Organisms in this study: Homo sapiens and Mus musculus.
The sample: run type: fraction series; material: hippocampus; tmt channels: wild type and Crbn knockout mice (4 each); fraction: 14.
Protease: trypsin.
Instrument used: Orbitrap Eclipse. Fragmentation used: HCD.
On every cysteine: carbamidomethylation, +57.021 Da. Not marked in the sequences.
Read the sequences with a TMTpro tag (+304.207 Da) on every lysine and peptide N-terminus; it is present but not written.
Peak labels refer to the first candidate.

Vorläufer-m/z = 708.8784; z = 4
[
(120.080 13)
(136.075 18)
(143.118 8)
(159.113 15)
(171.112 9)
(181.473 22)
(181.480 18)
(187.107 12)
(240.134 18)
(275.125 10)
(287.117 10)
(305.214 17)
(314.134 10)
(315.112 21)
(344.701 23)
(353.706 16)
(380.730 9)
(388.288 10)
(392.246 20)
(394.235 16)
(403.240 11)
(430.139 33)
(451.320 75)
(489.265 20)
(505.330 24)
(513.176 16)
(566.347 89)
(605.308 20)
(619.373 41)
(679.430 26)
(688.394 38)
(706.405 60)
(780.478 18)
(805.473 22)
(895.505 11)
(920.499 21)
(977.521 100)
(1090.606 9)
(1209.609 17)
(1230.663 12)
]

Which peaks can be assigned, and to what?
y1	451.320
y2	566.347
y3	679.430
y4	780.478
y5	895.505
y8	1209.609
y8(2+)	605.308
b1	392.246
b2	505.330
b3	619.373
b4	706.405
b5	805.473
b6	920.499
b7	977.521
b8	1090.606
b4-H2O	688.394
b10-H2O	1230.663
internal GL-CO	143.118
internal SV-CO	159.113
internal GL	171.112
internal SV	187.107
internal PGC	315.112
internal PGCD	430.139
Imm-Y	136.075
intact tag	305.214

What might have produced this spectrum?
SINSVDGLASVLYPGCDTLDK
P(correct): 99%
Also possible: -